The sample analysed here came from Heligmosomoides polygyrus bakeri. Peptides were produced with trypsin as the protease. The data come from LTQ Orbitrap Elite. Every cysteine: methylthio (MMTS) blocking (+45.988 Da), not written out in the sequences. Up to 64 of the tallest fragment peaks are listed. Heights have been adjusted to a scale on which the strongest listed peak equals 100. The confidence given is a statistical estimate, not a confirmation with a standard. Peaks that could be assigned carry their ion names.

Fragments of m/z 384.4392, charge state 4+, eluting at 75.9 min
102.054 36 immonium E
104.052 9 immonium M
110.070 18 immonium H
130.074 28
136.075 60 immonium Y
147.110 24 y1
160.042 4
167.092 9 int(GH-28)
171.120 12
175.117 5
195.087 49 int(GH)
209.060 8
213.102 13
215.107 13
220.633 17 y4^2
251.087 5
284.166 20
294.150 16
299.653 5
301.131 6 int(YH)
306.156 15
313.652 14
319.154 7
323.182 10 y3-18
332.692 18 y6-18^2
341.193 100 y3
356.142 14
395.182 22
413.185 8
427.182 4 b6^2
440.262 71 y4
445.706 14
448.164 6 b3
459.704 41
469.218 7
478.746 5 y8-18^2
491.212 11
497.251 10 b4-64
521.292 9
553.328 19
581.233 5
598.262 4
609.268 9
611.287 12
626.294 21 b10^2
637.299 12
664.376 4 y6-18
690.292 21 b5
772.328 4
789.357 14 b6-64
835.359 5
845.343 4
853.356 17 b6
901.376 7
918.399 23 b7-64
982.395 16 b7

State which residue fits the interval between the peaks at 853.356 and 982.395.
Measured gap 129.039 versus residue mass 129.043: a match to glutamate (E).

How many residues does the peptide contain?
Peptide length = 12 residues.

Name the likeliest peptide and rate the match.
M(+15.99)YHIEYEIVGHK
ID confidence: 0.99

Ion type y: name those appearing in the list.
y1, y3 and y4.